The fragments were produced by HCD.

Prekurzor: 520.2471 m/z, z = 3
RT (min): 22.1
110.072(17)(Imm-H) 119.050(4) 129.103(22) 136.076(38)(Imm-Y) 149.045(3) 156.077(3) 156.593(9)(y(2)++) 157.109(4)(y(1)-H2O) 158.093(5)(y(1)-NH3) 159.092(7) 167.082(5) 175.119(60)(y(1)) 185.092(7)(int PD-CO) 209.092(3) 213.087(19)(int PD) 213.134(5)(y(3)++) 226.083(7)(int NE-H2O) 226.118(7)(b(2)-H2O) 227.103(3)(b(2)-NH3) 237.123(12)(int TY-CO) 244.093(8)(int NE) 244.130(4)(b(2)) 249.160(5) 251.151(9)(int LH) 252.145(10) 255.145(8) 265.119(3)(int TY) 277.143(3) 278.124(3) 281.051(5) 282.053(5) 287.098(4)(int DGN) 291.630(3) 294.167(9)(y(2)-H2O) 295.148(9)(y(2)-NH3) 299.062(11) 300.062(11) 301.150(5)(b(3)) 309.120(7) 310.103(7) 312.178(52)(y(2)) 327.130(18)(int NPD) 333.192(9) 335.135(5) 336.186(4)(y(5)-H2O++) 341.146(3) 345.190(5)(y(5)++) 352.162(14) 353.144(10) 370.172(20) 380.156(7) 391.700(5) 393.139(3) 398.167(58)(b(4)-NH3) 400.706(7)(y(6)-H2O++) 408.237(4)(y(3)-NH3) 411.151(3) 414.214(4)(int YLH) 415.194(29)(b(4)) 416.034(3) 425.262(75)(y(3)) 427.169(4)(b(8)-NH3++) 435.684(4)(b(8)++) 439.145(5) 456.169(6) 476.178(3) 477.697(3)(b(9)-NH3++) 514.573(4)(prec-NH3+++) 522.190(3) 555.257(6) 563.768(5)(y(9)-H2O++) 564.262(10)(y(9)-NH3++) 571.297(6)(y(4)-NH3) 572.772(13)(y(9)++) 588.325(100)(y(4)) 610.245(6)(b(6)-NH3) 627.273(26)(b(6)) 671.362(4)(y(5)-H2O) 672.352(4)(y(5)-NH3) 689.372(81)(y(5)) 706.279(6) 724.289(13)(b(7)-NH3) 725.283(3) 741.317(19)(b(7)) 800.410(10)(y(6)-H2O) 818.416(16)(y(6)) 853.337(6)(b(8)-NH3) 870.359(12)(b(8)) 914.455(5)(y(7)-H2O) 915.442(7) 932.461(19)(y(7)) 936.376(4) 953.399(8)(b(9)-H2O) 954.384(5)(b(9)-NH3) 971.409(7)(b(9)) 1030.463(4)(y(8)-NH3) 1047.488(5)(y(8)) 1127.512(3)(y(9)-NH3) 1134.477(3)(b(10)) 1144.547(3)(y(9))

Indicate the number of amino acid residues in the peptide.
The peptide is 13 residues long.

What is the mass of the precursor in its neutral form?
1557.719 Da, i.e. (m/z − 1.00728) × 3.

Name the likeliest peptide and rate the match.
KDGNPDNETYLHR (confident, 99%)

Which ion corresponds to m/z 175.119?
m/z 175.119: y(1), the last residue (R), charge 1+.

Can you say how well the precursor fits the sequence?
Computed m/z 520.2463, giving +1.5 ppm error.